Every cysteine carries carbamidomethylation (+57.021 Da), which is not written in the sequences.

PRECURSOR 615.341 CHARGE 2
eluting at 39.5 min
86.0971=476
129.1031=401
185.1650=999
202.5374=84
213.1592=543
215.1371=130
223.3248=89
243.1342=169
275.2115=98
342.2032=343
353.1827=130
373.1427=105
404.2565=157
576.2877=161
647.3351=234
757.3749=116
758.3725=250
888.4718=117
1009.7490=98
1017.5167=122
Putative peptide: VIEIQAGDEKK
Estimated probability: 99%
Modifications: none | Calculated mass: 1228.6663 Da | Share of listed intensity explained: 89% | Bond coverage: 6 of 10 | Measured neutral mass: 1228.667 Da
Labelled peaks:
86.0971=476 imm L/I
129.1031=401 y1-H2O
185.1650=999 a2
202.5374=84 ?
213.1592=543 b2
215.1371=130 int(IE-CO)
223.3248=89 ?
243.1342=169 int(IE)
275.2115=98 y2
342.2032=343 b3
353.1827=130 ?
373.1427=105 ?
404.2565=157 y3
576.2877=161 y5
647.3351=234 y6
757.3749=116 y7-H2O
758.3725=250 y7-NH3
888.4718=117 y8
1009.7490=98 ?
1017.5167=122 y9

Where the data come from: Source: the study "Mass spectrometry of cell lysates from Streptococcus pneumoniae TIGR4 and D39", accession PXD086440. Species listed for the study: Streptococcus pneumoniae TIGR4 and Streptococcus pneumoniae D39. Sample conditions: strain: TIGR4; genotype: wild type; material: cell lysate; extract: size-exclusion fractions 4-5, >10 kDa, SDS-PAGE band. Protease: trypsin. Acquired on Q Exactive HF.